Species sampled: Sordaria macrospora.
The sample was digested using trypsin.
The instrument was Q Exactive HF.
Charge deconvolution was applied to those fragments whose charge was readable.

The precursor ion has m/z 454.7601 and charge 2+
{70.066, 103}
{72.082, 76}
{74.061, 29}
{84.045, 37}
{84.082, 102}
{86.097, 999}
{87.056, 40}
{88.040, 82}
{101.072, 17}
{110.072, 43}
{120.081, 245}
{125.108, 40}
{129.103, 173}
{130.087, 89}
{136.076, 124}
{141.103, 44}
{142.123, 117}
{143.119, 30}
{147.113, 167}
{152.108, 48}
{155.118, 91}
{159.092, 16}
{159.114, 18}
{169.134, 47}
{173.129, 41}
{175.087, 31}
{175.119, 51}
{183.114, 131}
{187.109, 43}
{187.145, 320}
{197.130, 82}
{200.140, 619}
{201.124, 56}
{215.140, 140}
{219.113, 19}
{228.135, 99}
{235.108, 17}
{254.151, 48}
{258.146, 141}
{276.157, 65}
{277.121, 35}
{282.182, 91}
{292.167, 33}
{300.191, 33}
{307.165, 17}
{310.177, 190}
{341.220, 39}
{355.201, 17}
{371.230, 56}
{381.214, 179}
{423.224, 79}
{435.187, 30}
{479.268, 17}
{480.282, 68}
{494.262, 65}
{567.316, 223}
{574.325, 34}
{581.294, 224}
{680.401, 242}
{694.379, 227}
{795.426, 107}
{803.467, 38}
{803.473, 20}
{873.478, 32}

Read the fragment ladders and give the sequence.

For the precursor at m/z 454.7601 in charge state 2+, the neutral mass is 907.506 Da.

Start at 19.018 (water plus a proton) and follow the y series from the C-terminus:
y1 147.113: +128.095 = K
y2 276.157: +129.044 = E
y3 423.224: +147.067 = F
y4 494.262: +71.038 = A
y5 581.294: +87.032 = S
y6 694.379: +113.085 = L/I
y7 795.426: +101.047 = T
Beyond the last y ion, up to the whole peptide (MH+): 113.09 = L/I

Peptide matched to the spectrum: LTISAFEK, computed mass 907.501 Da. Note that the steps do not separate L from I.

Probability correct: 0.99
What each peak is:
immonium T: 74.061
immonium E-H2O: 84.045
immonium K-NH3: 84.082
immonium L/I: 86.097
immonium F: 120.081
y(1)-H2O: 129.103
y(1)-NH3: 130.087
y(1): 147.113
internal IS-CO: 173.129
internal IS-H2O: 183.114
a(2): 187.145
b(2)-H2O: 197.130
internal IS: 201.124
b(2): 215.140
internal AF: 219.113
y(2)-H2O: 258.146
y(2): 276.157
internal FE: 277.121
y(3): 423.224
internal SAFE: 435.187
y(4): 494.262
y(5): 581.294
y(6): 694.379
y(7): 795.426